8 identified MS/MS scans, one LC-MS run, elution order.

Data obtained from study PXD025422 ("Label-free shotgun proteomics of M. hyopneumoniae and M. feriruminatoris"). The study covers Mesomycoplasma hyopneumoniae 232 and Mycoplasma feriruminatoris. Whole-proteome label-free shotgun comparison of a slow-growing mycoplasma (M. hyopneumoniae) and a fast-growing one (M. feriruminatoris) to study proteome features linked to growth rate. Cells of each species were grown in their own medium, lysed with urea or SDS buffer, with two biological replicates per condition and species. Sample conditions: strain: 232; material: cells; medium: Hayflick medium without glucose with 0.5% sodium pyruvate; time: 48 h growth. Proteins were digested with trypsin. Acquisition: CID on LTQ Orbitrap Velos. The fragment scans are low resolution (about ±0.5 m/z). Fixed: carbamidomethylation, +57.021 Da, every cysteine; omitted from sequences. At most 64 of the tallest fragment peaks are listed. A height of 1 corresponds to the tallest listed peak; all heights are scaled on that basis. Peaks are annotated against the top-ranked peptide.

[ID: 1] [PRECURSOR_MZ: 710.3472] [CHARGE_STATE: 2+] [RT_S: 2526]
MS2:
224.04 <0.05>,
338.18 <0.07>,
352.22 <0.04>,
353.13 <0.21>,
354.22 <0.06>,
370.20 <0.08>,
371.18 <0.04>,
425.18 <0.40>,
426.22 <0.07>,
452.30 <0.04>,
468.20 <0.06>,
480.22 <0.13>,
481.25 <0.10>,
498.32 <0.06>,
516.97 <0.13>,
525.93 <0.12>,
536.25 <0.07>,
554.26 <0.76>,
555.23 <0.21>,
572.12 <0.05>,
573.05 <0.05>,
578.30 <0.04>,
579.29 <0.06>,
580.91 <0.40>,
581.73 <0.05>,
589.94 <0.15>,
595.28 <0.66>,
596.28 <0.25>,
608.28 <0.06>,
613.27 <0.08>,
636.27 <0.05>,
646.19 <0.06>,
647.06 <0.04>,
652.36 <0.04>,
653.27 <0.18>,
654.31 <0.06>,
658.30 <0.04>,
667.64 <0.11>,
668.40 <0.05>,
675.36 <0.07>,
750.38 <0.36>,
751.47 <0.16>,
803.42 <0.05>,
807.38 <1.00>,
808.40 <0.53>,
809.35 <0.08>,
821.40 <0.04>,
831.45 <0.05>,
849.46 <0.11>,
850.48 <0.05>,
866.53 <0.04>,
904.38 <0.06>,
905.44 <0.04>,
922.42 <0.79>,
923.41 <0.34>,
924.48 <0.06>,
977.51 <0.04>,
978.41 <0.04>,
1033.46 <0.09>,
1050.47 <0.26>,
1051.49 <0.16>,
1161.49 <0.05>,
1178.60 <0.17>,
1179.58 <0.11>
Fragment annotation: y2 +YR = 338.18, y3 +S = 425.18, y4 +E = 554.26, y5 +V = 653.27, y6 +P = 750.38, y7 +G = 807.38, y8 +N(+0.98) = 922.42, y9 +Q = 1050.47, y9++ = 525.93, y10 +Q = 1178.60, y10++ = 589.94, b3 +QLQ = 370.20, b4 +Q = 498.32, b5 +N(+0.98) = 613.27, b8 +GPV = 866.53, y4-H2O = 536.25, y5-NH3 = 636.27, y8-H2O = 904.38, y9-NH3 = 1033.46, y9-H2O++ = 516.97, y10-NH3 = 1161.49, y10-H2O++ = 580.91, b2-H2O = 224.04, b3-H2O = 352.22, b3-NH3 = 353.13, b4-H2O = 480.22, b5-H2O = 595.28, b6-H2O = 652.36, b8-NH3 = 849.46, b9-H2O = 977.51, b3-NH3 isotope = 354.22, y3 isotope = 426.22, y4 isotope = 555.23, y5 isotope = 654.31, y6 isotope = 751.47, y7 isotope = 808.40, b8-NH3 isotope = 850.48, y8 isotope = 923.41, y9 isotope = 1051.49, y10 isotope = 1179.58
Peptide candidates:
#1 QLQQN(+0.98)GPVESYR	high, 99%

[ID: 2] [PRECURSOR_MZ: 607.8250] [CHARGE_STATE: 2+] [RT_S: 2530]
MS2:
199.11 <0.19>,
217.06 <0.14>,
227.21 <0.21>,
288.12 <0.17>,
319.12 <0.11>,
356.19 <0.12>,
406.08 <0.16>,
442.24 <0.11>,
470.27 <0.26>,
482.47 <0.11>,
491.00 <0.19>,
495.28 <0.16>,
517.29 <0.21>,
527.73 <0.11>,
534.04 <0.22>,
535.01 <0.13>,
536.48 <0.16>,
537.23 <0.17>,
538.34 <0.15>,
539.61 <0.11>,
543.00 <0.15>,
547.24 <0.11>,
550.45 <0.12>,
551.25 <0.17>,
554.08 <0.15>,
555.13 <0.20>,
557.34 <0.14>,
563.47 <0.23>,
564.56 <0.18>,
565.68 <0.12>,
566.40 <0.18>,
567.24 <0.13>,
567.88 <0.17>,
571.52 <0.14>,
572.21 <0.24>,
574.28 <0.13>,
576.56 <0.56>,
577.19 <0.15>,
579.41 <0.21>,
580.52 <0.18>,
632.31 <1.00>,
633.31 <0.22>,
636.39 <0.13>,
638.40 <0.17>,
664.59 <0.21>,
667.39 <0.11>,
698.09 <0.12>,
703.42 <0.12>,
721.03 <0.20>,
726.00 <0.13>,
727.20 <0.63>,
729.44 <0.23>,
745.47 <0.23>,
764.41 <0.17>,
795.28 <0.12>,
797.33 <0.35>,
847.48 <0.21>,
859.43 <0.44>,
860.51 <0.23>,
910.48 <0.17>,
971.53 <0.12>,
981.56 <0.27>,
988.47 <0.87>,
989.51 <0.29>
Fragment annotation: y5 = 517.29, y6 +D = 632.31, y7 +I = 745.47, y8 +N = 859.43, y9 +E = 988.47, y10++ +L = 551.25, b2 +IL = 227.21, b3 +E = 356.19, b4 +N = 470.27, a2 = 199.11, a4 = 442.24, y6 isotope = 633.31, y8 isotope = 860.51, y9 isotope = 989.51
Peptide candidates:
#1 ILENIDNNAAK	high, 99%

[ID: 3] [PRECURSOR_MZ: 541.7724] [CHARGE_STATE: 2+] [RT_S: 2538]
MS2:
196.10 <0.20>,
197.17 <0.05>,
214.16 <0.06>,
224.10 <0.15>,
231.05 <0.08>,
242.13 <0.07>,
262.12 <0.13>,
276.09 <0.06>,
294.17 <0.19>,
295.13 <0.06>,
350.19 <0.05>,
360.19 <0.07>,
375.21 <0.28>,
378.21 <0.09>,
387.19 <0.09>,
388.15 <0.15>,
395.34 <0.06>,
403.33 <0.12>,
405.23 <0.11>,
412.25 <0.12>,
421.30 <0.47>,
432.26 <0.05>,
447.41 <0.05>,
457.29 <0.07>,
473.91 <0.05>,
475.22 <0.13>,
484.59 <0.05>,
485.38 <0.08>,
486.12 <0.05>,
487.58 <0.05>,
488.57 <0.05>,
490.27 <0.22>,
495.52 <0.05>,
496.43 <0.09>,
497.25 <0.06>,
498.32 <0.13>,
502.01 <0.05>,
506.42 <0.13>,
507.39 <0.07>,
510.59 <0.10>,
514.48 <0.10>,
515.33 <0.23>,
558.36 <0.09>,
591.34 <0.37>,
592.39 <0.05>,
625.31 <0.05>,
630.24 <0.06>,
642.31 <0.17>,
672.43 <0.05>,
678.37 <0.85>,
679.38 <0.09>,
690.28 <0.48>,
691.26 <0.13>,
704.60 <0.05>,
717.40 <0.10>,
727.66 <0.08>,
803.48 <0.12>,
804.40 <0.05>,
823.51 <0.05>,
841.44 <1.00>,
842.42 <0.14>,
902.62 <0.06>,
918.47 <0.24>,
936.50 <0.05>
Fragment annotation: y2 +DK = 262.12, y3 +I = 375.21, y4 +D = 490.27, y5 +T = 591.34, y6 +S = 678.37, y7 +Y = 841.44, y7++ = 421.30, b2 +QI = 242.13, b3 +Y = 405.23, b2-H2O = 224.10, b3-H2O = 387.19, b3-NH3 = 388.15, b4-NH3 = 475.22, b6-H2O = 690.28, b7-H2O = 803.48, b8-H2O = 918.47, a2 = 214.16, y5 isotope = 592.39, y6 isotope = 679.38, b6-H2O isotope = 691.26, y7 isotope = 842.42
Peptide candidates:
#1 QIYSTDIDK	high, 99%

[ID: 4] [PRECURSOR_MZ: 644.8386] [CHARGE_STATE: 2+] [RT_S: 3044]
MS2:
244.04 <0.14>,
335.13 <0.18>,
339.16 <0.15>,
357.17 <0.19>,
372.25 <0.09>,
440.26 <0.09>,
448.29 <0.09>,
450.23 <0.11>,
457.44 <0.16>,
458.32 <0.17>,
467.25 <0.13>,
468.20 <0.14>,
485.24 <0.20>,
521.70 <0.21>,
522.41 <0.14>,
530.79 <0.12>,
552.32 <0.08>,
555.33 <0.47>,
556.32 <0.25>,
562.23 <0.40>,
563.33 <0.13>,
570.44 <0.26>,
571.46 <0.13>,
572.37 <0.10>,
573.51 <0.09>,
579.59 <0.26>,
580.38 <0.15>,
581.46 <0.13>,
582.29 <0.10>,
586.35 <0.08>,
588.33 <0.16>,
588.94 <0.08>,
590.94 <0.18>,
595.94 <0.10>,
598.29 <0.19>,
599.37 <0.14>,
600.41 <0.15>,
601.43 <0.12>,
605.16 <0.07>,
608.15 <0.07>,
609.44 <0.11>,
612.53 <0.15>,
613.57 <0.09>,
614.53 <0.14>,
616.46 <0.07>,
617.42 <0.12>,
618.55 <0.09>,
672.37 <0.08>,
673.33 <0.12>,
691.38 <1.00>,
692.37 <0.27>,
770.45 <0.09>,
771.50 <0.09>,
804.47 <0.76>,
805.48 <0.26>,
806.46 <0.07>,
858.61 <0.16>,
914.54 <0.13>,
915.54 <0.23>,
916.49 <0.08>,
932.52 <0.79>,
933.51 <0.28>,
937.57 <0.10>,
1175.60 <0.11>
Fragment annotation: y3 +STK = 335.13, y4 +L = 448.29, y5 +N = 562.23, y6 +E = 691.38, y7 +I = 804.47, y8 +Q = 932.52, y9++ +Q = 530.79, y10 +N(+0.98) = 1175.60, y10++ = 588.33, b3 +LN(+0.98)Q = 357.17, b4 +Q = 485.24, b5 +I = 598.29, y6-H2O = 673.33, y8-H2O = 914.54, b3-H2O = 339.16, b4-H2O = 467.25, b4-NH3 = 468.20, y5 isotope = 563.33, y6 isotope = 692.37, y7 isotope = 805.48, y8 isotope = 933.51
Peptide candidates:
#1 LN(+0.98)QQIENLSTK	high, 98%

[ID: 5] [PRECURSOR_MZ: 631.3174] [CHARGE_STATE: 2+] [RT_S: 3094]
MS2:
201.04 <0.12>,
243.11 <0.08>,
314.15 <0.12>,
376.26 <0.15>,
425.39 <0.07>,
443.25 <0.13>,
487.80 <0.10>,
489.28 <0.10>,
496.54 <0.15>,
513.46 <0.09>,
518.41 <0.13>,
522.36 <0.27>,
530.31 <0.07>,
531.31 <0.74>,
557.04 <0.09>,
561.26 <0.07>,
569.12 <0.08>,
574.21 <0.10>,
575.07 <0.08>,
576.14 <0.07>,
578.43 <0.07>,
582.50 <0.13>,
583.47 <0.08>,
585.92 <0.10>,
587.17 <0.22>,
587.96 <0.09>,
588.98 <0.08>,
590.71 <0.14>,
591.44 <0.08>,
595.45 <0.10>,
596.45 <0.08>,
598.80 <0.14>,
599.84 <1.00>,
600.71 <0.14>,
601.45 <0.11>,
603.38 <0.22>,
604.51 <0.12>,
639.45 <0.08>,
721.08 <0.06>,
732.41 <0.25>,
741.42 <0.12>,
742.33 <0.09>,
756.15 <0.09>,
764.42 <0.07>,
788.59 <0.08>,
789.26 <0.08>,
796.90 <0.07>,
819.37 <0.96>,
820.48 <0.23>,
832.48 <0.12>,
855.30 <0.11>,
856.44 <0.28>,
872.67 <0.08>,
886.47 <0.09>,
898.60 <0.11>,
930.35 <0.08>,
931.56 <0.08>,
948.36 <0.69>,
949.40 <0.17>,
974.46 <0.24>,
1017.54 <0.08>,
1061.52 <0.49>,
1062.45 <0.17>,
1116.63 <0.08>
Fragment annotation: y3 +NDK = 376.26, y4 +L = 489.28, y5 +N = 603.38, y6 +E = 732.41, y7 +S = 819.37, y8 +E = 948.36, y9 +L = 1061.52, y9++ = 531.31, b2 +SL = 201.04, b3 +L = 314.15, b4 +E = 443.25, b5 +S = 530.31, b8 +ENL = 886.47, y8-H2O = 930.35, b4-H2O = 425.39, y5 isotope = 604.51, y7 isotope = 820.48, y8 isotope = 949.40, y9 isotope = 1062.45
Peptide candidates:
#1 SLLESENLNDK	high, 99%

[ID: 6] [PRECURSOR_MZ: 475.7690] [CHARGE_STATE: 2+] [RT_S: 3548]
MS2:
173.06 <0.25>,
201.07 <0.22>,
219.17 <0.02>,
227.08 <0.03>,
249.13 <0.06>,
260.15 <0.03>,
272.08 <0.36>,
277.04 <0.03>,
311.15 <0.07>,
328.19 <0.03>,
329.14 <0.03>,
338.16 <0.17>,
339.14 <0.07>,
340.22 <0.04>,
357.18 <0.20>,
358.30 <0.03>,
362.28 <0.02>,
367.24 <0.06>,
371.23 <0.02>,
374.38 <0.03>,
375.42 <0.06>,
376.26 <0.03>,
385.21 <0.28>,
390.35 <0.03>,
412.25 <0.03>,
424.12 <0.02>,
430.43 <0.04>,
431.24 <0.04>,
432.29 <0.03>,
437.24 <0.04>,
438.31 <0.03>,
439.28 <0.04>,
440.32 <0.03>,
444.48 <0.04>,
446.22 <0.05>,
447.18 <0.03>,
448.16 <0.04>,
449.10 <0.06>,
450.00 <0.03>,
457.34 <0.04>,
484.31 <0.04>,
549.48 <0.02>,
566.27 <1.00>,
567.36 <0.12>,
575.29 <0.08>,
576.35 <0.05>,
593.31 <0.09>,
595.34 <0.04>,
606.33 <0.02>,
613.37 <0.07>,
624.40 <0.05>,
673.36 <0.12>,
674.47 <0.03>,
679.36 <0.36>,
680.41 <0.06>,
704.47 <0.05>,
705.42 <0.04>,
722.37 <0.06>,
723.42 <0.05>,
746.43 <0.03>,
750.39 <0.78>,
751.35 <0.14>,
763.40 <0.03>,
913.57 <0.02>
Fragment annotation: y2 +YR = 338.16, y4 +VE = 566.27, y5 +I = 679.36, y6 +A = 750.39, b2 +SL = 201.07, b3 +A = 272.08, b4 +I = 385.21, b5 +V = 484.31, b6 +E = 613.37, b4-H2O = 367.24, b6-H2O = 595.34, a2 = 173.06, a4 = 357.18, y4 isotope = 567.36, y5 isotope = 680.41, y6 isotope = 751.35
Peptide candidates:
#1 SLAIVEYR	high, 99%

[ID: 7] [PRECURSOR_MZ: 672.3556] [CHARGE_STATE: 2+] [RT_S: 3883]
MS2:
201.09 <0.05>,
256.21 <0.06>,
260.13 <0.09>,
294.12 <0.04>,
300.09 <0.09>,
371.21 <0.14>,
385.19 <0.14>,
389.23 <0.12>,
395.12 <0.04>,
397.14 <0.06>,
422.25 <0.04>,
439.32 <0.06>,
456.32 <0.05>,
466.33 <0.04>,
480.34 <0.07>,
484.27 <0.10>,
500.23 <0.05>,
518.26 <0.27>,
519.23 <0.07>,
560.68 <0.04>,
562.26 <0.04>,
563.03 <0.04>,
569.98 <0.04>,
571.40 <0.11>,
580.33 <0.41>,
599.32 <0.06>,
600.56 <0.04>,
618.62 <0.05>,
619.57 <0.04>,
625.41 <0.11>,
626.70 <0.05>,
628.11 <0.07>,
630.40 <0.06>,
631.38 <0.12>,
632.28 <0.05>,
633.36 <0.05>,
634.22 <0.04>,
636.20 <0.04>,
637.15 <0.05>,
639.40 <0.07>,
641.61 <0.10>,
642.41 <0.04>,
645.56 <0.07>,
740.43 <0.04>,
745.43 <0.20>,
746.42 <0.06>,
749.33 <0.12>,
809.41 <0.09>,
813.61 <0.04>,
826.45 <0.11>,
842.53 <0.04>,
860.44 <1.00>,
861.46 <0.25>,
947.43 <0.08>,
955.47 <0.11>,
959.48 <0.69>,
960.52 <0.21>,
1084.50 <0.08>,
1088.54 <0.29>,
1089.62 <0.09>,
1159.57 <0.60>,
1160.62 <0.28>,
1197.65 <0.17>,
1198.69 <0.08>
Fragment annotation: y2 +IK = 260.13, y3 +E = 389.23, y4 +E = 518.26, y5 +I = 631.38, y6 +N = 745.43, y7 +D = 860.44, y8 +V = 959.48, y8++ = 480.34, y9 +E = 1088.54, y10 +A = 1159.57, y10++ = 580.33, b3 +AIA = 256.21, b4 +E = 385.19, b5 +V = 484.27, b6 +D = 599.32, b8 +NI = 826.45, b9 +E = 955.47, b10 +E = 1084.50, b11 +I = 1197.65, y3-H2O = 371.21, y4-H2O = 500.23, y7-H2O = 842.53, b5-H2O = 466.33, b8-NH3 = 809.41, a5 = 456.32, y4 isotope = 519.23, y5 isotope = 632.28, y6 isotope = 746.42, y7 isotope = 861.46, y8 isotope = 960.52, y9 isotope = 1089.62, y10 isotope = 1160.62, b11 isotope = 1198.69
Peptide candidates:
#1 AIAEVDNIEEIK	high, 99%

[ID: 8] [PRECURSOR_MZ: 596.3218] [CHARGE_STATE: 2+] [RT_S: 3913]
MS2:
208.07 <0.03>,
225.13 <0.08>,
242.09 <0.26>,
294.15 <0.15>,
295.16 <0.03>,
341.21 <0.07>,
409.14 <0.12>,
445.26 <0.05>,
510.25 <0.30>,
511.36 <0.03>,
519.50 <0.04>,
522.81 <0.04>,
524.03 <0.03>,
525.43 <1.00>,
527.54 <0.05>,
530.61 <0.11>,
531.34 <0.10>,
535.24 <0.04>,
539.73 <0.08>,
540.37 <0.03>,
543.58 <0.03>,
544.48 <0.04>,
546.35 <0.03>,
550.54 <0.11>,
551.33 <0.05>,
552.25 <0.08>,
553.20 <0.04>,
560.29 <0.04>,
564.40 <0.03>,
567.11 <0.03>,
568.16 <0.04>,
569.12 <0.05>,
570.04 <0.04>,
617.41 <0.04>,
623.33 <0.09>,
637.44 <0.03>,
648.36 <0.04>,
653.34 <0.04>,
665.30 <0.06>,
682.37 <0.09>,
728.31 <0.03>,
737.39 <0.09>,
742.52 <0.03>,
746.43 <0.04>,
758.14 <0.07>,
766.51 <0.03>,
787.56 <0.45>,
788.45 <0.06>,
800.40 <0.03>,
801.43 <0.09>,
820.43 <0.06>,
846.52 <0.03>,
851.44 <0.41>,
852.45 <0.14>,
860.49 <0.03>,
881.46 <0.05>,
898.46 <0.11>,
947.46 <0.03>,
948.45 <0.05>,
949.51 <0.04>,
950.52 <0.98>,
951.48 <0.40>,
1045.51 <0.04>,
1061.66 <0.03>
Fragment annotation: y2 +FK = 294.15, y3 +D = 409.14, y4 +T = 510.25, y5 +I = 623.33, y6 +N = 737.39, y7 +N = 851.44, y8 +V = 950.52, y9++ +Q = 539.73, b2 +LQ = 242.09, b3 +V = 341.21, b6 +NNI = 682.37, b8 +TD = 898.46, b9 +F = 1045.51, b2-NH3 = 225.13, b5-NH3 = 552.25, b6-NH3 = 665.30, b8-NH3 = 881.46, y4 isotope = 511.36, b5-NH3 isotope = 553.20, y7 isotope = 852.45, y8 isotope = 951.48
Peptide candidates:
#1 LQVNNITDFK	high, 99%